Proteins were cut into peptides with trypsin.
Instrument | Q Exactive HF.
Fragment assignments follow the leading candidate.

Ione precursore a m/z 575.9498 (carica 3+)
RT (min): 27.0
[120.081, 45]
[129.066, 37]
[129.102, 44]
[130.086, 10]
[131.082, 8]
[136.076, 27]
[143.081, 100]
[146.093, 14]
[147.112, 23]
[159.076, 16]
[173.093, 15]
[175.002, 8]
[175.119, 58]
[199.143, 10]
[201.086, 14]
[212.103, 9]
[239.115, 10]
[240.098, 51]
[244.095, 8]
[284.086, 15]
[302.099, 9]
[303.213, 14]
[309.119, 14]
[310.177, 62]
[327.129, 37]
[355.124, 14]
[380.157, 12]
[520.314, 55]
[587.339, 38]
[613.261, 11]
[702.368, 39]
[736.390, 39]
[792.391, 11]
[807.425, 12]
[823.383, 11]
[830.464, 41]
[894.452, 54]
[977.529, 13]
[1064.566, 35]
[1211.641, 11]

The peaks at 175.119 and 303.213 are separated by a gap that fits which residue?
Here the gap is 128.094, a match for lysine (K) with its residue mass of 128.095.

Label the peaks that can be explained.
immonium F (120.081); b2 (143.081); y1 (175.119); int. GDA (244.095); int. EGD-H2O (284.086); int. EGD (302.099); y2 (303.213); y4 (587.339); y5 (702.368); y13²⁺ (792.391); y6 (830.464); y7 (977.529); y8 (1064.566); y9 (1211.641)

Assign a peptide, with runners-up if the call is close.
AAEGDAFSFKDFHKR
Posterior probability: 99%
Competing matches: none

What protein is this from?
DUF885 domain-containing protein (MLI01_18650, A0A4Y4B987, Microbacterium maritypicum), residues 525 to 539; number of other genes with the same peptide: 1.

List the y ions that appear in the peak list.
y1, y2, y4, y5, y6, y7, y8, y9 and y13.

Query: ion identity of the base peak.
mz=143.081; ion=b2; description=the first 2 residues (AA), charge 1+